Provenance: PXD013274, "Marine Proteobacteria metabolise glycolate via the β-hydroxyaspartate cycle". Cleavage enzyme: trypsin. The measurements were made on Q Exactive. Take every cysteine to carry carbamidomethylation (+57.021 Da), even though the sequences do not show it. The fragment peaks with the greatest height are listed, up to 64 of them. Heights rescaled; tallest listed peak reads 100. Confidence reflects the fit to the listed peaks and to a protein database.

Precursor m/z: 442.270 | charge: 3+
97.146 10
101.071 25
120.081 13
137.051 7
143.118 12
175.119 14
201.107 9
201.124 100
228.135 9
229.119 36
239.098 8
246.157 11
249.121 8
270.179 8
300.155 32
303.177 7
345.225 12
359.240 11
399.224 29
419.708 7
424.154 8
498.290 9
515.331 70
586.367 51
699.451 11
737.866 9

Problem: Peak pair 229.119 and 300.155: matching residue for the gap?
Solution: Measured gap 71.036 versus residue mass 71.037: a match to alanine (A).

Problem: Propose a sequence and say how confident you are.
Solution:
1) DLAVVQIAGLVAR, probability 99%

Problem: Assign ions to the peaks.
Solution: y1 +R 175.119, y2 +A 246.157, y3 +V 345.225, y5 +GL 515.331, y6 +A 586.367, y7 +I 699.451, b2 +DL 229.119, b3 +A 300.155, b4 +V 399.224, b5 +V 498.290, a2 201.124, internal VQ 228.135, internal AVV 270.179, Q immonium 101.071